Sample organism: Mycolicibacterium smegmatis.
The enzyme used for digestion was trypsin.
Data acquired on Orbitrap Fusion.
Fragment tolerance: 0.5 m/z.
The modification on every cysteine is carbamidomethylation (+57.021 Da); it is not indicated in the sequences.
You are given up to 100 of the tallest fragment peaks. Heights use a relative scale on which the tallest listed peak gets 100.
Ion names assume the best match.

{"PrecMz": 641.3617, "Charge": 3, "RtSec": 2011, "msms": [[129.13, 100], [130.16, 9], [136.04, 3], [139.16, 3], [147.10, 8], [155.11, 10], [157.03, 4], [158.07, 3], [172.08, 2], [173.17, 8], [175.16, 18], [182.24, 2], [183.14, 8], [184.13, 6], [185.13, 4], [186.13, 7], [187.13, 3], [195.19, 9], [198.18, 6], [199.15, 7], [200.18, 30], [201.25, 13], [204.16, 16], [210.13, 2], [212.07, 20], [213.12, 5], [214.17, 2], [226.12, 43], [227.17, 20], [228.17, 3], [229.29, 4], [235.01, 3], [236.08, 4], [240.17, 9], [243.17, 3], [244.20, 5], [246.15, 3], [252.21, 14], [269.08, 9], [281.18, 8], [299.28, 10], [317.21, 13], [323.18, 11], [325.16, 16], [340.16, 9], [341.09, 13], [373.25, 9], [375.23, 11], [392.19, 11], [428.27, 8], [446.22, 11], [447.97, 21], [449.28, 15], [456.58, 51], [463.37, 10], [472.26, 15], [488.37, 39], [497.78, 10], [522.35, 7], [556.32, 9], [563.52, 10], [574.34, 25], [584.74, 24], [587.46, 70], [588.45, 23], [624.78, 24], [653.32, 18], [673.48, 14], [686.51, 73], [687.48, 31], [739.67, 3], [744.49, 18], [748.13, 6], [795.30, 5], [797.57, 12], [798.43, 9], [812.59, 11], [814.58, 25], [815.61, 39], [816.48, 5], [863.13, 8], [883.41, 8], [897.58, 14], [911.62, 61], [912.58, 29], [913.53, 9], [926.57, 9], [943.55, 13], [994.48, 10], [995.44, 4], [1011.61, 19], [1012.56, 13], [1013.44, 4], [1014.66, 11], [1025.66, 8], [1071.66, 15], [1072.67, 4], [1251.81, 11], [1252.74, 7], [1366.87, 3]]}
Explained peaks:
* 686.51 = y_6+
* 587.46 = y_5+
* 911.62 = y_8+
* 456.58 = y_8++
* 488.37 = y_4+
* 687.48 = y_6+ isotope
* 200.18 = b_2+
* 912.58 = y_8+ isotope
* 814.58 = y_7+
* 588.45 = y_5+ isotope
* 1011.61 = b_9+
* 653.32 = b_6-H2O+
* 175.16 = y_1+
* 449.28 = b_8++
* 897.58 = b_8+
* 1012.56 = b_9+ isotope
* 797.57 = y_7-NH3+
* 1251.81 = y_11+
* 375.23 = y_3+
* 812.59 = y_14++
* 446.22 = b_12+++
* 299.28 = b_3+
* 556.32 = b_5+
* 281.18 = b_3-H2O+
* 1025.66 = y_9+
* 428.27 = b_4+
* 183.14 = b_2-NH3+
* 1252.74 = y_11+ isotope
* 748.13 = y_13++
* 1366.87 = y_12+
* 182.24 = b_2-H2O+
Likeliest peptide: AKVEKDPENPQVVLTVR
Conf.: very high
Competing matches: none
Formula: C84H144N24O27 | Intensity explained: 45% | Measured neutral mass: 1921.063 Da